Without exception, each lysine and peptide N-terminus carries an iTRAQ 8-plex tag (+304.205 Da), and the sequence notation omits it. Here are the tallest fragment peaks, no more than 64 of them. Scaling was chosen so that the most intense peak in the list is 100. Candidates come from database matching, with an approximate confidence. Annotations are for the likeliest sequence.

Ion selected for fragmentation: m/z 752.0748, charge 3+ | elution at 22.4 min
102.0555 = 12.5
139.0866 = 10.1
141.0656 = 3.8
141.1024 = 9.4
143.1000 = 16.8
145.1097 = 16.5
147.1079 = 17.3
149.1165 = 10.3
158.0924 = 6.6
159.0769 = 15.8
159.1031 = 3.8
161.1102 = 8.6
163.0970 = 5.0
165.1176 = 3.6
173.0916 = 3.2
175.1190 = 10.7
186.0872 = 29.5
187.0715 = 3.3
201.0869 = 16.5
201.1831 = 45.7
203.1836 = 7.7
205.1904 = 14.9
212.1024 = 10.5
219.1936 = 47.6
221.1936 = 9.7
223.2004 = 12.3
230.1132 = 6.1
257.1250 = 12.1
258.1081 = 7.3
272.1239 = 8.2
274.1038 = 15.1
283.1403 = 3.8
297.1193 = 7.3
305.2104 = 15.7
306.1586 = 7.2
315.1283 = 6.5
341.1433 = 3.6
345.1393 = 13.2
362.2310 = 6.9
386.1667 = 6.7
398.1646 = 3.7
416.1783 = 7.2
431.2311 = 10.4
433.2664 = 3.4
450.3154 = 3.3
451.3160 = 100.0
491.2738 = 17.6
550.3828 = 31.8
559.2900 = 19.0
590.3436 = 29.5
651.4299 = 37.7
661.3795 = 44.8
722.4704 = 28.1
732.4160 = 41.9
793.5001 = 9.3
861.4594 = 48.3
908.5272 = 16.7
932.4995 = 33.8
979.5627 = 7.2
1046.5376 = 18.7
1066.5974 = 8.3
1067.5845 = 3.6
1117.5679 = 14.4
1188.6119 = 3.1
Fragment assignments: imm(E) at 102.06, internal-AS-H2O at 141.07, internal-AN-CO at 158.09, internal-AS at 159.08, internal-AT at 173.09, internal-AN at 186.09, internal-AD at 187.07, internal-AE at 201.09, internal-AAS-H2O at 212.10, internal-AAS at 230.11, internal-ANA at 257.13, internal-ADA at 258.11, internal-AAE at 272.12, internal-SAD at 274.10, internal-EAN-H2O at 297.12, whole tag at 305.21, internal-EAN at 315.13, internal-ASAD at 345.14, b1 at 362.23, internal-AEAN at 386.17, y1 at 451.32, b2 at 491.27, y2 at 550.38, b3 at 590.34, y3 at 651.43, b4 at 661.38, y4 at 722.47, b5 at 732.42, y5 at 793.50, b6 at 861.46, y6 at 908.53, b7 at 932.50, y7 at 979.56, b8 at 1046.54, y8 at 1066.60, b9 at 1117.57, b10 at 1188.61
Proposed sequence: GEVAAEANAASADAATVK - confident
Mass error: -1.6 ppm
Share of listed intensity explained: 69%
Protein: MARCKS-like 1b (A0A3Q1ED37)
Location: 8-25
Stretches of unproven order: none

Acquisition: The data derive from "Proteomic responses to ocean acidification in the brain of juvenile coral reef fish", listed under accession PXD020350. Derived from Acanthochromis polyacanthus. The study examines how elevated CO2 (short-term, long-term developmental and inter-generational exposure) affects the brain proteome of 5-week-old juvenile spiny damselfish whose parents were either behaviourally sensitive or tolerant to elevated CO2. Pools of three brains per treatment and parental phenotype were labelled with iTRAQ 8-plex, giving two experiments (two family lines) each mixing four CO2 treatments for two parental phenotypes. Sample details: material: whole brain; time: juvenile, 5 weeks old; extract: protein, tryptic peptides, SCX fractionated; mixed channels: control and elevated CO2 (short-term, long-term, inter-generational) for sensitive and tolerant parental phenotypes. The digest was prepared with trypsin. The data come from Q Exactive HF.